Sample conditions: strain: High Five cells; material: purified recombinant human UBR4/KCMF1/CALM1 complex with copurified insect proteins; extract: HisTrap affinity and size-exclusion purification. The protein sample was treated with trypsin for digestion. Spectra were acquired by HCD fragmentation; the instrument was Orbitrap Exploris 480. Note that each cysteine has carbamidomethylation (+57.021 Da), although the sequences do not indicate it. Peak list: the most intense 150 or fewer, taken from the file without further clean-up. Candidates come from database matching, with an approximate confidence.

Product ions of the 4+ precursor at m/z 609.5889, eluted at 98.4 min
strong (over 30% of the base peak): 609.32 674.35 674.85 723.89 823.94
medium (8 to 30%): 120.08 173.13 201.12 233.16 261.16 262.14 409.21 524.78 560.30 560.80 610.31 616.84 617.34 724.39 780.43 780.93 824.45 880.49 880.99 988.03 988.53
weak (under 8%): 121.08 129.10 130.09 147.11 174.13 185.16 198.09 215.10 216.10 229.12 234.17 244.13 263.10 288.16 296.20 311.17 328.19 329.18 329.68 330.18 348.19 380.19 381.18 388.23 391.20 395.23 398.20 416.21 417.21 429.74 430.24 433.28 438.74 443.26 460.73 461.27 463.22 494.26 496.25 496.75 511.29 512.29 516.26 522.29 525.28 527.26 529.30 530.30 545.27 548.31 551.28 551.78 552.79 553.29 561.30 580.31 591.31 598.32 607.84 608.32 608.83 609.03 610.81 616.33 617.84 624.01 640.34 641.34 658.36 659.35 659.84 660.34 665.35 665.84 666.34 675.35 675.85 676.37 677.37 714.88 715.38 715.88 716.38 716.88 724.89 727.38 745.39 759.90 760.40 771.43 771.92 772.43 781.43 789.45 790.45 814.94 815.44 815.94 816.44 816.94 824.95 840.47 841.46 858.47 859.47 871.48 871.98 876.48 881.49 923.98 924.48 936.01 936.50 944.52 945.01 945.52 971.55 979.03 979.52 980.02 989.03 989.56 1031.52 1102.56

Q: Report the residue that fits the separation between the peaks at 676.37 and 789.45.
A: Gap of 113.08 observed, consistent with residue mass 113.08 for leucine or isoleucine (L/I).

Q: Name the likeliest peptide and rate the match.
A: FLSISQLSLVDLAGSERTNRTK
Confidence: confident, 99%

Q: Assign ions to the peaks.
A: 120.08 [Imm-F], 121.08 [Imm-F iso1], 129.10 [y1-H2O], 130.09 [y1-NH3], 147.11 [y1], 173.13 [int. LS-CO], 174.13 [int. LS-CO iso1], 198.09 [int. SQ-H2O], 201.12 [int. LS], 215.10 [int. VD], 216.10 [int. SQ], 229.12 [int. DL], 233.16 [a2], 234.17 [a2 iso1], 261.16 [b2], 288.16 [int. SIS], 311.17 [int. ISQ-H2O], 328.19 [int. LVD], 329.18 [int. ISQ], 330.18 [b3-H2O], 348.19 [b3], 388.23 [y6++], 416.21 [int. SISQ], 433.28 [a4], 443.26 [b4-H2O], 461.27 [b4], 516.26 [y9-NH3++], 524.78 [y9++], 525.28 [y9++ iso1], 530.30 [b5-H2O], 548.31 [b5], 551.78 [y10-NH3++], 560.30 [y10++], 560.80 [y10++ iso1], 561.30 [y10++ iso2], 607.84 [y11-H2O++], 616.84 [y11++], 617.34 [y11++ iso1], 617.84 [y11++ iso2], 658.36 [b6-H2O], 659.35 [b6-H2O iso1], 665.35 [y12-H2O++], 665.84 [y12-NH3++], 666.34 [y12-NH3++ iso1], 674.35 [y12++], 674.85 [y12++ iso1], 675.35 [y12++ iso2], 675.85 [y12++ iso3], 676.37 [b6], 677.37 [b6 iso1], 714.88 [y13-H2O++], 715.38 [y13-NH3++], 715.88 [y13-NH3++ iso1], 716.38 [y13-NH3++ iso2], 716.88 [y13-NH3++ iso3], 723.89 [y13++], 724.39 [y13++ iso1], 724.89 [y13++ iso2], 771.43 [b7-H2O], 772.43 [b7-NH3], 780.43 [y14++], 780.93 [y14++ iso1], 781.43 [y14++ iso2], 789.45 [b7], 790.45 [b7 iso1], 814.94 [y15-H2O++], 815.44 [y15-H2O++ iso1], 815.94 [y15-H2O++ iso2], 816.44 [y15-H2O++ iso3], 823.94 [y15++], 824.45 [y15++ iso1], 824.95 [y15++ iso2], 858.47 [b8-H2O], 859.47 [b8-H2O iso1], 871.48 [y16-H2O++], 871.98 [y16-H2O++ iso1], 876.48 [b8], 880.49 [y16++], 880.99 [y16++ iso1], 881.49 [y16++ iso2], 936.01 [y17-NH3++], 936.50 [y17-NH3++ iso1], 944.52 [y17++], 945.01 [y17++ iso1], 945.52 [y17++ iso2], 971.55 [b9-H2O], 979.03 [y18-H2O++], 979.52 [y18-NH3++], 980.02 [y18-NH3++ iso1], 988.03 [y18++], 988.53 [y18++ iso1], 989.03 [y18++ iso2], 1031.52 [y9-NH3], 1102.56 [y10-NH3]

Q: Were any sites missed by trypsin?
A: 2: after R17 and R20.

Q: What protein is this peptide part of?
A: Kinesin-like protein (LOC113498683, A0A7E5W254), residues 323 to 344.